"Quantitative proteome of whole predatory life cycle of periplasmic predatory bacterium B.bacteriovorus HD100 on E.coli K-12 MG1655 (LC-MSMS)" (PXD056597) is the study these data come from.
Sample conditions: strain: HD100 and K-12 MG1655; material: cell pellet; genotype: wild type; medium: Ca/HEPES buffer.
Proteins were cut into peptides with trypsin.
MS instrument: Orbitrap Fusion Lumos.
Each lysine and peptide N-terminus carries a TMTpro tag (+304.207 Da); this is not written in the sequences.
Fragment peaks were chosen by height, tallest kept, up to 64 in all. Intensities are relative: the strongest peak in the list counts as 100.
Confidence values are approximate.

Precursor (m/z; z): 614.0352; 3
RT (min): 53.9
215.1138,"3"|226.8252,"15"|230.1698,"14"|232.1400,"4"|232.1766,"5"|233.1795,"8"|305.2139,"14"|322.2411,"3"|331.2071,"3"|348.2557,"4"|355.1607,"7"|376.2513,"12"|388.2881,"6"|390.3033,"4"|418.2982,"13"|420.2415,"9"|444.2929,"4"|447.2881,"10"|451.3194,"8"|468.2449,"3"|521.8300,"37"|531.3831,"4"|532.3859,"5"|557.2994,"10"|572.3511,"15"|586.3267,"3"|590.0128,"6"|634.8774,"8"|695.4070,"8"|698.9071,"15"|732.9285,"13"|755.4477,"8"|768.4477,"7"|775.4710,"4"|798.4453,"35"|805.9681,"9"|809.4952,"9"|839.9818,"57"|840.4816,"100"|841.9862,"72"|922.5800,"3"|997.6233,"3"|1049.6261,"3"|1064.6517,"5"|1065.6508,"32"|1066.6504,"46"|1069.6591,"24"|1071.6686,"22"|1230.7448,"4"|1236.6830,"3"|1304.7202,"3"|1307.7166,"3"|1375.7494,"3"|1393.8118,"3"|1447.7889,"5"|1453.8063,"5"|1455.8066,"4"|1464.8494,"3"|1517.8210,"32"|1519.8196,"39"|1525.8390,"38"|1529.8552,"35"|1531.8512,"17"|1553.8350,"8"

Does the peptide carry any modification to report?
No modification to report.

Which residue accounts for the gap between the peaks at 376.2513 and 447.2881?
The residue matching the gap of 71.0368 is alanine (A), residue mass 71.0371.

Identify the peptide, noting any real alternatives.
AAYKPEQLVGR
Est. probability: 0.99

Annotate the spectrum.
- 521.8300: b4++
- 798.4453: y7
- 698.9071: b7++
- 572.3511: y5
- 305.2139: tag ion
- 732.9285: y10++
- 376.2513: b1
- 447.2881: b2
- 634.8774: b6++
- 755.4477: b8++
- 444.2929: y4
- 232.1400: y2
- 1230.7448: y8
- 348.2557: a1
- 1393.8118: y9
- 331.2071: y3
- 1464.8494: y10
- 215.1138: y2-NH3

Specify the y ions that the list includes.
y2, y3, y4, y5, y7, y8, y9 and y10.

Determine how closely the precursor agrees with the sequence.
The theoretical m/z is 614.0361, which gives an error of -1.4 ppm.